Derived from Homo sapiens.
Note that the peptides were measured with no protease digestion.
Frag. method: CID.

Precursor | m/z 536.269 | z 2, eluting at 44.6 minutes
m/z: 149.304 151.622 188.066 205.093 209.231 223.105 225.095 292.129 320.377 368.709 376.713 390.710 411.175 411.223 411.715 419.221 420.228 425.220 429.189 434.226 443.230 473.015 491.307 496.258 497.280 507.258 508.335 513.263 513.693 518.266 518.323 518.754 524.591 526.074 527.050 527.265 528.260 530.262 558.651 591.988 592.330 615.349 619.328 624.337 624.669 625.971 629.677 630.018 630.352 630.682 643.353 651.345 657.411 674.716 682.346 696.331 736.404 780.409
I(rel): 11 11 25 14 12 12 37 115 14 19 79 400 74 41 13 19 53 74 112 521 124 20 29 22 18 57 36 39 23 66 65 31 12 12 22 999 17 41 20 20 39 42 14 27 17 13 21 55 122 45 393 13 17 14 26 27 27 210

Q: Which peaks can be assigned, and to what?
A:
prec-H2O^2+	527.265
b8^2+	434.226
b7^2+	390.710
b6	643.353
b7	780.409
y2	292.129
y3	429.189
y3-H2O	411.175
b8-H2O^2+	425.220

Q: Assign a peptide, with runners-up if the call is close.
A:
1) RSQSAIHSW - 90%